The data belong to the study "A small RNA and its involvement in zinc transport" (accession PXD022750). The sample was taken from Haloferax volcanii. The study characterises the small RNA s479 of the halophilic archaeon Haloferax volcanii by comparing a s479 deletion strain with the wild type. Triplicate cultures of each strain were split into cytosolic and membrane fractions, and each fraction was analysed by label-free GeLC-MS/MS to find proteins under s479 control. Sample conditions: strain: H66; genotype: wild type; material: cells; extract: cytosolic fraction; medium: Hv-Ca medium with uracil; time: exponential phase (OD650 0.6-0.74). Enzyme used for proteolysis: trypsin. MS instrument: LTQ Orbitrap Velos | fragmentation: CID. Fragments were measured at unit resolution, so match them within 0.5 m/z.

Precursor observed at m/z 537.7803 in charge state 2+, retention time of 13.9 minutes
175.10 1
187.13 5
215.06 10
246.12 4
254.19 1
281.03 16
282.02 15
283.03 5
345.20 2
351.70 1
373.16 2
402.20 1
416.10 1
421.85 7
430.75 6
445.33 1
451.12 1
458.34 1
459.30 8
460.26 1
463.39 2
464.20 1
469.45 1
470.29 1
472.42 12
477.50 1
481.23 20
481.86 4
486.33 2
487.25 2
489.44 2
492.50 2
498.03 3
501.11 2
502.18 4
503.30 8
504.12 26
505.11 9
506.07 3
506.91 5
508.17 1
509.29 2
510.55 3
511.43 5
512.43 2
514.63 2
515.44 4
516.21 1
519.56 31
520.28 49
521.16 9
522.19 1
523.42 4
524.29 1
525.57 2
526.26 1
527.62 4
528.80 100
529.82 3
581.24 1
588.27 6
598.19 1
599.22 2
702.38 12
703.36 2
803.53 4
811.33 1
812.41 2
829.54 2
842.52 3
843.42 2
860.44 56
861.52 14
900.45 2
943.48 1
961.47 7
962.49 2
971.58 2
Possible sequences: {"ITGTNENVAR": "secure"}
Molecular formula: C43H75N15O17 | Precursor error: -0.5 ppm | Intensity explained: 49% | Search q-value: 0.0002 | Protein match: GMP synthase [glutamine-hydrolyzing] subunit B (guaA, A0A558GBI9) | Species: Haloferax volcanii | Precursor neutral mass: 1073.546 Da | Residues whose order the peaks leave open: N7-V8, A9-R10
Identified fragments: 187.13 a2, 215.06 b2, 246.12 y2, 373.16 b4, 430.75 y8^2+, 459.30 y4, 460.26 y4 isotope, 472.42 y9-H2O^2+, 481.23 y9^2+, 487.25 b5, 528.80 precursor-H2O^2+, 702.38 y6, 703.36 y6 isotope, 803.53 y7, 829.54 b8, 860.44 y8, 861.52 y8 isotope, 961.47 y9, 962.49 y9 isotope